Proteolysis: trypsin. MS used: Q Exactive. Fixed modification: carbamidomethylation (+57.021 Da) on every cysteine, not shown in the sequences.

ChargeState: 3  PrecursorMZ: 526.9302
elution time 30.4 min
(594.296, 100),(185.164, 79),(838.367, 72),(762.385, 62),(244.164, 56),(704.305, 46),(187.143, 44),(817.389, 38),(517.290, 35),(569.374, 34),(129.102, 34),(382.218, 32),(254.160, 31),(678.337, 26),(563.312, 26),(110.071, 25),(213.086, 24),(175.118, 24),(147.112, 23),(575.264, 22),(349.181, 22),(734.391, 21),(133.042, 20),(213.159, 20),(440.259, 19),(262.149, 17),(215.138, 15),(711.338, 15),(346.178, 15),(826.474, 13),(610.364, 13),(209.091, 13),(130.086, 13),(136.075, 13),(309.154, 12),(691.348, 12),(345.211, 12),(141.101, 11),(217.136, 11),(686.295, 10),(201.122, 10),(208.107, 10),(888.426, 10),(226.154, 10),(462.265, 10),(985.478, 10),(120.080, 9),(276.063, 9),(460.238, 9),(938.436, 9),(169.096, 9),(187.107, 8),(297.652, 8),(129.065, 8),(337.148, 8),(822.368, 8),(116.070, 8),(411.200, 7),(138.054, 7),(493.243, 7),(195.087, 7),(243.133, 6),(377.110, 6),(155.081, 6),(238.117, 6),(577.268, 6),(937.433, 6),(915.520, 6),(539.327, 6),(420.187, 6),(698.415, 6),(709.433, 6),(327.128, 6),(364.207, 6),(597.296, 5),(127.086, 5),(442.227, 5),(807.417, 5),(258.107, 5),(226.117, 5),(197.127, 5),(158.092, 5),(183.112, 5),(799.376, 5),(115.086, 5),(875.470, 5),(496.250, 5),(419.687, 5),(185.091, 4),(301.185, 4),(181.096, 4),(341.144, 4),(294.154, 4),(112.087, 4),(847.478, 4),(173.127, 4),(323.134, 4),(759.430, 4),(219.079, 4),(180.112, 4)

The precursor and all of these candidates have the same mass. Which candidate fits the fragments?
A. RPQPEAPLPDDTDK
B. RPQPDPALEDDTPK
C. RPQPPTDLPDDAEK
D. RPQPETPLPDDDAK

Candidate B. In terms of matched b and y ions, the counts are 3 for A, 18 for B, 3 for C and 3 for D.

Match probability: 99%
Marked peaks: imm R-NH3 = 112.09; y1-H2O+ = 129.10; y1-NH3+ = 130.09; y1+ = 147.11; y2-H2O+ = 226.15; y2+ = 244.16; b2+ = 254.16; b5++ = 297.65; internal QPD = 341.14; y3+ = 345.21; b6++ = 346.18; b3-H2O+ = 364.21; b3+ = 382.22; y4-H2O+ = 442.23; y4+ = 460.24; y9++ = 493.24; y5+ = 575.26; b5-NH3+ = 577.27; b5+ = 594.30; y6-H2O+ = 686.30; b6+ = 691.35; y6+ = 704.31; a7+ = 734.39; b7+ = 762.39; y7-H2O+ = 799.38; y7+ = 817.39; a8+ = 847.48; b8+ = 875.47; y8+ = 888.43; y9+ = 985.48
Looks chimeric with: LVCDTISSR/2 at m/z 525.77, with y1+ = 175.12; b2+ = 213.16; y2+ = 262.15; y3+ = 349.18; y4+ = 462.27; y5+ = 563.31; y6+ = 678.34; y7+ = 838.37; y8+ = 937.43